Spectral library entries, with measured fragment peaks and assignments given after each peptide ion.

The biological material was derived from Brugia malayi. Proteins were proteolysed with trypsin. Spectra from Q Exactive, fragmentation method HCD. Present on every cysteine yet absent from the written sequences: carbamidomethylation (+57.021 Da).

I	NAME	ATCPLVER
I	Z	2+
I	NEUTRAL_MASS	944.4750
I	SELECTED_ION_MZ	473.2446
[100.075, 134]
[101.071, 41]
[107.049, 29]
[110.060, 39]
[110.071, 144]
[112.087, 28] [immonium R-NH3]
[116.016, 33]
[116.070, 22]
[119.081, 70]
[120.080, 24]
[127.086, 37]
[129.065, 82]
[129.102, 42]
[130.075, 21]
[130.086, 43]
[133.038, 26]
[133.042, 606] [immonium C(cam)]
[133.468, 17]
[136.075, 162]
[137.997, 19]
[139.086, 21]
[141.065, 95]
[143.227, 18]
[145.096, 185] [a2]
[147.112, 39]
[148.075, 96]
[155.081, 107] [b2-H2O]
[156.076, 24]
[158.092, 64] [y1-NH3]
[169.059, 83]
[170.059, 23]
[172.107, 42]
[173.091, 118] [b2]
[175.118, 284] [y1]
[183.148, 174] [int(PL-CO)]
[185.164, 31]
[186.086, 29]
[196.144, 39]
[197.128, 24]
[201.122, 22] [int(VE-CO)]
[211.143, 179] [int(PL)]
[213.068, 23]
[214.154, 21]
[222.094, 17]
[224.102, 88]
[229.117, 35] [int(VE)]
[229.154, 113]
[240.079, 18]
[241.064, 24]
[244.127, 18]
[272.068, 30]
[273.133, 20]
[287.116, 30]
[297.118, 24]
[301.127, 30]
[304.160, 78] [y2]
[307.185, 72] [y5++]
[310.211, 30] [int(PLV)]
[311.136, 37]
[315.111, 271] [b3-H2O]
[365.181, 26]
[371.172, 43] [int(CPL)]
[378.194, 28] [y6-H2O++]
[386.200, 23] [y3-NH3]
[387.200, 218] [y6++]
[393.190, 22]
[403.227, 97] [y3]
[436.428, 20]
[450.655, 19]
[454.164, 19]
[462.097, 21]
[464.240, 29] [precursor-H2O++]
[496.224, 43]
[516.311, 103] [y4]
[565.800, 21]
[607.324, 75]
[607.790, 37]
[608.282, 36]
[613.363, 999] [y5]
[732.253, 30]
[773.393, 285] [y6]
[878.357, 32]
[905.934, 21]
[949.662, 21]
Confidence: 99%